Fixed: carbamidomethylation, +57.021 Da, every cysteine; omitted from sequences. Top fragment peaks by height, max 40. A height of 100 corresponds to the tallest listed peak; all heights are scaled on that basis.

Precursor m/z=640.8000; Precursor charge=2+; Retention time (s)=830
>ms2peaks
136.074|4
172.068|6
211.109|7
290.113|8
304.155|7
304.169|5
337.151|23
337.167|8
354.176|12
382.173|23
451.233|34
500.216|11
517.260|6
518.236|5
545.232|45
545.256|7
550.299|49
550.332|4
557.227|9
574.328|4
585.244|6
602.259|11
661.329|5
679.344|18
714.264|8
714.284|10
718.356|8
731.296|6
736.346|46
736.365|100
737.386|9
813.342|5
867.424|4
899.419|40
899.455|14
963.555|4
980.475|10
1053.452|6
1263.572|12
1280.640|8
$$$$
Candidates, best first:
* [Gln->pyro-Glu]-QVGNYGEVFER 99%
Theoretical neutral mass: 1279.5833 Da | Bonds covered: 6 of 10 | Neutral mass: 1279.585 Da | Residues the ladder does not order: Q1-V2, G3-N4, F9-R11
Peak identities: 136.074 [imm Y], 211.109 [b2+], 354.176 [a4+], 382.173 [b4+], 451.233 [y3+], 545.232 [b5+], 550.299 [y4+], 602.259 [b6+], 661.329 [y5-H2O+], 679.344 [y5+], 714.264 [b7-NH3+], 718.356 [y6-H2O+], 731.296 [b7+], 736.365 [y6+], 813.342 [b8-NH3+], 899.419 [y7+], 1053.452 [y9-NH3+]

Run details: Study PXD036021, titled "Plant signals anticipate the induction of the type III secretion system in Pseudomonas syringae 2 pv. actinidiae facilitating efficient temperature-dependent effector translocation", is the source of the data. Species: Pseudomonas syringae. Proteolysis was carried out with trypsin. Instrument used: TripleTOF 5600.